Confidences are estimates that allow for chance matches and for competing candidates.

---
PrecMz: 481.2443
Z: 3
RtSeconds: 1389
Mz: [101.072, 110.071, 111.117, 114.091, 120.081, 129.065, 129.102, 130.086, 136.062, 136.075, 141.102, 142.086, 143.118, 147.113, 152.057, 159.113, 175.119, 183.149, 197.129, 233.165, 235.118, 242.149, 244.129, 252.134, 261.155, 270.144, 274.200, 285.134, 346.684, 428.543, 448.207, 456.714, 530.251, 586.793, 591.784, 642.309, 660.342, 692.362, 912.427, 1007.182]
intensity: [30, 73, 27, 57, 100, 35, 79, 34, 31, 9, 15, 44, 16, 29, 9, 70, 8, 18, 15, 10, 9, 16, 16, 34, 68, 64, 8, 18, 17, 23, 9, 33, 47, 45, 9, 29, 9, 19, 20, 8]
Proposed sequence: [+27.9949]-LQLFHDRQDNK
Conf.: 0.85
Other candidates: -
Theoretical neutral mass: 1440.7110 Da | Precursor mass error: +0.1 ppm | Explained intensity: 70% | Protein match: TonB dependent receptor (CCNA_02743, A0A0H3C9W4) | Protein's organism: Caulobacter vibrioides | Order not fixed by the main ion series: H5-D6, R7-D9
Matched peaks: Imm-Q 101.07, Imm-H 110.07, a1 114.09, Imm-F 120.08, y1-H2O 129.10, y1-NH3 130.09, b1 142.09, y1 147.11, a2 242.15, y2-NH3 244.13, b2-H2O 252.13, y2 261.16, b2 270.14, int. FH 285.13, y7-NH3²⁺ 448.21, y7²⁺ 456.71, y8²⁺ 530.25, y9²⁺ 586.79, y10-NH3²⁺ 642.31, y5 660.34, y7 912.43

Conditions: Sample origin: Caulobacter vibrioides NA1000. Enzymatic digestion was performed using trypsin. The measurements used Q Exactive as the mass spectrometer and HCD for fragmentation.